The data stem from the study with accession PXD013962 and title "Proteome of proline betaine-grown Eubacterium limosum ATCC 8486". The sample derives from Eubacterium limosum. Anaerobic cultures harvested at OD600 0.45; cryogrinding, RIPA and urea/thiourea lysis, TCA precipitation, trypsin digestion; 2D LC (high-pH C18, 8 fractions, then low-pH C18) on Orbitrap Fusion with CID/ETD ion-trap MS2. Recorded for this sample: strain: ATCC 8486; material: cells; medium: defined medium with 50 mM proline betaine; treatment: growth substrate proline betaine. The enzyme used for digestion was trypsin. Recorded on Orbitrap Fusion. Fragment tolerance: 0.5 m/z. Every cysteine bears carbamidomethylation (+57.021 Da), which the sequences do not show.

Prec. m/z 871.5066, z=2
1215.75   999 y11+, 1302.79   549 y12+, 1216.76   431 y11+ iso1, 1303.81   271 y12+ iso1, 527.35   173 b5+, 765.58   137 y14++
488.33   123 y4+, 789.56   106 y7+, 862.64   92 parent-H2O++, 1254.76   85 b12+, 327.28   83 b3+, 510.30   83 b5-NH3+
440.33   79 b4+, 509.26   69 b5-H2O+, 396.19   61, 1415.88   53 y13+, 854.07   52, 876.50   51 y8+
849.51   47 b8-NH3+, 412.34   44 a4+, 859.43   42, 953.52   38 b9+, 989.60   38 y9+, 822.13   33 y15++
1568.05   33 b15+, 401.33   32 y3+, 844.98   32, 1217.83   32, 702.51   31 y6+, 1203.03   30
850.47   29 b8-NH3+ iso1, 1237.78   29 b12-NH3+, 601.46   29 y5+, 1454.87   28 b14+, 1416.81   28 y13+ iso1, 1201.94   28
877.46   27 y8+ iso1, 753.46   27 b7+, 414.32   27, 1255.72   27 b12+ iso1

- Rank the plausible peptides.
  VLNISPELSSTLSIIR - 99%

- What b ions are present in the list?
  b3, b4, b5, b7, b9, b12, b14 and b15.

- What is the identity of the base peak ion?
  Ion: y11+. m/z: 1215.75. Corresponds to the last 11 residues (PELSSTLSIIR), charge 1+.